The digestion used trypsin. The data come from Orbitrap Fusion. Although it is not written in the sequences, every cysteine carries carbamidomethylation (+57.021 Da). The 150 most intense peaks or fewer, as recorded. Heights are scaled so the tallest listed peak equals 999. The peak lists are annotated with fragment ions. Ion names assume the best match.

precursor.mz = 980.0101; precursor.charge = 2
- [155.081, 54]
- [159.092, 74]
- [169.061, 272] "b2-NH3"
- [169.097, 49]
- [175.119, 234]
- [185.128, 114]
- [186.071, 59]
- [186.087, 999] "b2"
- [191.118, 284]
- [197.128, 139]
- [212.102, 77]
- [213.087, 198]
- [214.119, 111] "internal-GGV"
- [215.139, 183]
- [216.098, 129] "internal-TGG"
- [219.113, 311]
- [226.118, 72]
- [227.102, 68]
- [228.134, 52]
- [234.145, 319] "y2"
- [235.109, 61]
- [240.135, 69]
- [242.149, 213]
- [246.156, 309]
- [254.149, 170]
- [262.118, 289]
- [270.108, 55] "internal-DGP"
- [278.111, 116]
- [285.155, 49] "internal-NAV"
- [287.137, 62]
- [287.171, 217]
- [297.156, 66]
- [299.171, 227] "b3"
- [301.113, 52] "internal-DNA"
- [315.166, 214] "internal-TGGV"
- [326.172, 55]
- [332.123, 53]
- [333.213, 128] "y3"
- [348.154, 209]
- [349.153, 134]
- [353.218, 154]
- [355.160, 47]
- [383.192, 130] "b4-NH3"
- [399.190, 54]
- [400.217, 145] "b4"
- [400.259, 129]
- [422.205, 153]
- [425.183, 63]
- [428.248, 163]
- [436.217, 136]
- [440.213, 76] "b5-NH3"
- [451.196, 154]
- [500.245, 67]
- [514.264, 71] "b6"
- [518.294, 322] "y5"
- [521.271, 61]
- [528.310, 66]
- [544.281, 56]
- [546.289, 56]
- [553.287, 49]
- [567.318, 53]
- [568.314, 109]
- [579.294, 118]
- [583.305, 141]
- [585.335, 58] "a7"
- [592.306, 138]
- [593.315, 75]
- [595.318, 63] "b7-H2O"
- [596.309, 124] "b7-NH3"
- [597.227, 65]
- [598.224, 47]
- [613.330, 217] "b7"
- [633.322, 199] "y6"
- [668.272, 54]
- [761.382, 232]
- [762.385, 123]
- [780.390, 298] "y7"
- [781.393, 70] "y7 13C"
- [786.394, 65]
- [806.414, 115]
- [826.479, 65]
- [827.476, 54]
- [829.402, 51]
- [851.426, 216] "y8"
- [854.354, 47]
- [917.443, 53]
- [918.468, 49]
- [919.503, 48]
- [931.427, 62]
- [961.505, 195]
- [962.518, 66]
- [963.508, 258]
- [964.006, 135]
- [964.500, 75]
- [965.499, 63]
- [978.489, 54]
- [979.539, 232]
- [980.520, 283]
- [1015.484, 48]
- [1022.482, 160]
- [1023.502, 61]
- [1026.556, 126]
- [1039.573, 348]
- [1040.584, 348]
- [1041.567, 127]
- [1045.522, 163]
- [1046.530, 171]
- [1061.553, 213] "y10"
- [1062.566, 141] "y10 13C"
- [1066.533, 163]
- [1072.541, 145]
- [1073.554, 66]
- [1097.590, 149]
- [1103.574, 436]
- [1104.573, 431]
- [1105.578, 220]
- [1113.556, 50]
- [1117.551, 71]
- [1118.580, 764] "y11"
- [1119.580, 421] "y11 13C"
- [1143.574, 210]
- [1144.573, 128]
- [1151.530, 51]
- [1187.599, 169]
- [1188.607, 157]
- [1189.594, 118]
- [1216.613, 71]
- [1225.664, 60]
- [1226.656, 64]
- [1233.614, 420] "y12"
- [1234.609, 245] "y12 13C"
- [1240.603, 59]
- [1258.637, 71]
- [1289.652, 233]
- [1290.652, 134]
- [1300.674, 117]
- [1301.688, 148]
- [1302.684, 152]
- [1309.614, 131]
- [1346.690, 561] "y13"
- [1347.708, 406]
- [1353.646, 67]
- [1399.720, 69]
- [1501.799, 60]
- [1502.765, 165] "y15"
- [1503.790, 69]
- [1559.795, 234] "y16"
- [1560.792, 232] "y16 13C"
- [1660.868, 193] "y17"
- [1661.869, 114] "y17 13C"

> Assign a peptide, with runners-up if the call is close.
GQITGGVLDGPLAFDNAVSK 99%

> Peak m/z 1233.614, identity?
m/z 1233.614: y12, the last 12 residues (DGPLAFDNAVSK), charge 1+.